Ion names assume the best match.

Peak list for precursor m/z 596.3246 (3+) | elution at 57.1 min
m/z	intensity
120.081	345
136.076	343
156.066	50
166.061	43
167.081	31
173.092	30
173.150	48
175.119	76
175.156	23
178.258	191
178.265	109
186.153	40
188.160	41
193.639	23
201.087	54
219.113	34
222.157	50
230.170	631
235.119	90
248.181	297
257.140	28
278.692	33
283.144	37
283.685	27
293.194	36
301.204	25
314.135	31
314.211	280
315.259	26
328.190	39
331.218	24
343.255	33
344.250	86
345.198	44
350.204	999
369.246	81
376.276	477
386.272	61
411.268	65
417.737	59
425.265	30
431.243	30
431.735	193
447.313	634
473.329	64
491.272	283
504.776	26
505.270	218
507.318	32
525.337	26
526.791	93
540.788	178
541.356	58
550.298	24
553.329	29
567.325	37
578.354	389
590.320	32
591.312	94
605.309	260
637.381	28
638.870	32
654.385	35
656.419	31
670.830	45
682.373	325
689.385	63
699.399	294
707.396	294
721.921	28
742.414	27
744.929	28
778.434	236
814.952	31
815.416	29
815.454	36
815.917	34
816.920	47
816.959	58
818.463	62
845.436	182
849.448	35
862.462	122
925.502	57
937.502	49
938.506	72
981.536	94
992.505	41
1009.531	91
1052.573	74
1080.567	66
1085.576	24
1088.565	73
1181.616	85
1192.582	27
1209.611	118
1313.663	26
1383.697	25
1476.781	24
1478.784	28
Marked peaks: 376.276 = y(1) | 447.313 = y(2) | 578.354 = y(3) | 707.396 = y(4) | 778.434 = y(5) | 925.502 = y(6) | 1088.565 = y(7) | 386.272 = b(1) | 193.639 = b(1)^2+ | 699.399 = b(4) | 350.204 = b(4)^2+ | 862.462 = b(5) | 431.735 = b(5)^2+ | 1009.531 = b(6) | 505.270 = b(6)^2+ | 1080.567 = b(7) | 540.788 = b(7)^2+ | 1209.611 = b(8) | 605.309 = b(8)^2+ | 670.830 = b(9)^2+ | 689.385 = y(4)-H2O | 345.198 = y(4)-H2O^2+ | 283.685 = b(3)-H2O^2+ | 682.373 = b(4)-NH3 | 845.436 = b(5)-NH3 | 992.505 = b(6)-NH3 | 1192.582 = b(8)-NH3 | 981.536 = a(6) | 1052.573 = a(7) | 1181.616 = a(8) | 590.320 = parent-H2O^3+ | 173.092 = int(AE-CO) | 201.087 = int(AE) | 219.113 = int(FA) | 314.135 = int(PTD) | 120.081 = immonium F | 136.076 = immonium Y | 230.170 = intact tag
Best match: (tmt)-RPTDYFAEMAK(tmt)
Estimated confidence: 0.99
Modifications: a TMT 6/10/11-plex tag on the N-terminus and a TMT 6/10/11-plex tag on K11
Elemental formula: C75[13C]8H129N17[15N]2O22S
Mass error: +1.7 ppm
Cleavages seen: 8 of 10
Neutral mass: 1785.952 Da
Order not fixed by the main ion series: P2-D4

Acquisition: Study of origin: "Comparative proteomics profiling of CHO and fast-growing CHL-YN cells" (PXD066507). Derived from Cricetulus griseus. RIPA lysis, DTT/iodoacetamide, SP3 cleanup, on-bead trypsin digestion, TMT10plex labelling, pooling, basic reversed-phase fractionation into 24 fractions; nanoLC C18 90 min gradient, Orbitrap Fusion Lumos, data-dependent top-15 HCD MS2. Sample conditions: tmt channels: CHO-K1-IgG cells, CHL-YN-IgG cells, lung tissue (triplicates); fraction: 12. Protein cleavage by trypsin. MS instrument: Orbitrap Fusion Lumos | fragmentation: HCD.